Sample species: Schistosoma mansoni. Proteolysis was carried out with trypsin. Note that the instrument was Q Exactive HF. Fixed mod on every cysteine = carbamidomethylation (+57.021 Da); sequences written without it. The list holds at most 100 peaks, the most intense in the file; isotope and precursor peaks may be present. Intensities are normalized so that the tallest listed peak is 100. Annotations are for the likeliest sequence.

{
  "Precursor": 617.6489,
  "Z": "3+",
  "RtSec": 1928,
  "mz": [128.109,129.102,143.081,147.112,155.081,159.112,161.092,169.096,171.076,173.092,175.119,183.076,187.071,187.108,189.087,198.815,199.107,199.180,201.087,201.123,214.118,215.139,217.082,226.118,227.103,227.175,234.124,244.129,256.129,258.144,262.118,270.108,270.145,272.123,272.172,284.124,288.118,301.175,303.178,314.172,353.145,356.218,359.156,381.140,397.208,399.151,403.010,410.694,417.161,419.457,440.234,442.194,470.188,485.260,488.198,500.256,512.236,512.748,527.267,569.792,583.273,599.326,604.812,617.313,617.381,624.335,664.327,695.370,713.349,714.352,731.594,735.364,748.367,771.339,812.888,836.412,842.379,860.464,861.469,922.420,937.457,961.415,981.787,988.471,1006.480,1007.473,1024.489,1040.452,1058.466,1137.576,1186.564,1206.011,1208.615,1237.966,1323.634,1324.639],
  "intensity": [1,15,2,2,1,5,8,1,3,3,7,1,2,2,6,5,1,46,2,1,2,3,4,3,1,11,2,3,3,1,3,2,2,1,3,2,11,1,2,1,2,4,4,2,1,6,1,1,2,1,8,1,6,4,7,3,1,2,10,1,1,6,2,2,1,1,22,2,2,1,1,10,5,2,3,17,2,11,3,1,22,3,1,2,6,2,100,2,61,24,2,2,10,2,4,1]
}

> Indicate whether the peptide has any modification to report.
No, there is none to report.

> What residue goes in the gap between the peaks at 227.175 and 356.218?
The gap comes to 129.043. The residue that fits is glutamate (E), residue mass 129.043.

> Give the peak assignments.
* 175.119 = y(1)+
* 303.178 = y(2)+
* 440.234 = y(3)+
* 527.267 = y(4)+
* 664.327 = y(5)+
* 735.364 = y(6)+
* 836.412 = y(7)+
* 937.457 = y(8)+
* 1024.489 = y(9)+
* 512.748 = y(9)++
* 1137.576 = y(10)+
* 1208.615 = y(11)+
* 604.812 = y(11)++
* 1323.634 = y(12)+
* 748.367 = y(14)++
* 812.888 = y(15)++
* 227.175 = b(2)+
* 356.218 = b(3)+
* 1006.480 = y(9)-H2O+
* 199.180 = a(2)+
* 155.081 = internal AT-H2O
* 161.092 = internal ST-CO
* 171.076 = internal ST-H2O
* 173.092 = internal AT
* 183.076 = internal EA-H2O
* 187.071 = internal DA
* 189.087 = internal ST
* 201.087 = internal EA
* 201.123 = internal IS
* 217.082 = internal TD
* 270.108 = internal ATD-H2O
* 288.118 = internal ATD
* 314.172 = internal IEA
* 359.156 = internal ATDA
* 417.161 = internal EATD
* 1324.639 = y(12)+ isotope

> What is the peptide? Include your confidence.
1. IIEATDAISTTAHSHQR: 0.99

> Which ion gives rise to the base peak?
The peak at m/z 1024.489 is the ion y(9)+, which here means the last 9 residues (STTAHSHQR), charge 1+.

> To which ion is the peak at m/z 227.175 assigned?
At m/z 227.175: b(2)+, corresponding to the first 2 residues (II), charge 1+.

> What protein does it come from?
ATP-dependent 6-phosphofructokinase (PFK, Q27778), residues 187 to 203; it is shared, with other genes numbering 2.

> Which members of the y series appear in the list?
y1, y2, y3, y4, y5, y6, y7, y8, y9, y10, y11, y12, y14 and y15.